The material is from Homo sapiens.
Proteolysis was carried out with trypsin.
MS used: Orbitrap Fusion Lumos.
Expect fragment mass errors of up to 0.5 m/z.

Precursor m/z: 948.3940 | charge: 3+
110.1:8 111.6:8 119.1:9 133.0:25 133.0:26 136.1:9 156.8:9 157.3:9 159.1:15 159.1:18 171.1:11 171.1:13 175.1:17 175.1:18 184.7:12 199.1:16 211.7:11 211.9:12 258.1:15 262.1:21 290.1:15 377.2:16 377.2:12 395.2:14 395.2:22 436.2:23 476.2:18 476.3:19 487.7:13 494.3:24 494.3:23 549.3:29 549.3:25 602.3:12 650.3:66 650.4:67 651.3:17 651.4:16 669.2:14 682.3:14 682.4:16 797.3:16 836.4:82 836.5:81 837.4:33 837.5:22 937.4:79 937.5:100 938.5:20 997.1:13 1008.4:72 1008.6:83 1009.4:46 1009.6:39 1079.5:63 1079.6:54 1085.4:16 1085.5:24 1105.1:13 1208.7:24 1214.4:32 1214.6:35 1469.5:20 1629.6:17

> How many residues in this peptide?
Peptide length = 24 residues.

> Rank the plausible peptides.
{"VGHTVGMDC(+57.02)QEC(+57.02)TC(+57.02)EAATWTLTC(+57.02)R": "99%"}

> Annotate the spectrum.
110.1 (Imm-H), 159.1 (Imm-W), 175.1 (y1+), 377.2 (b4-H2O+), 395.2 (b4+), 436.2 (y3+), 476.3 (b5-H2O+), 494.3 (b5+), 549.3 (y4+), 650.4 (y5+), 651.3 (y5+ M+1), 682.4 (b7+), 797.3 (b8+), 836.4 (y6+), 937.5 (y7+), 938.5 (y7+ M+1), 1008.6 (y8+), 1009.4 (y8+ M+1), 1079.5 (y9+), 1085.5 (b10+), 1208.7 (y10+), 1214.6 (b11+), 1469.5 (y12+), 1629.6 (y13+)

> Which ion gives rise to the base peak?
m/z 937.5 is identified as y7+, representing the last 7 residues (TWTLTCR), charge 1+.

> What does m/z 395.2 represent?
The peak at m/z 395.2 belongs to b4+, i.e. the first 4 residues (VGHT), charge 1+.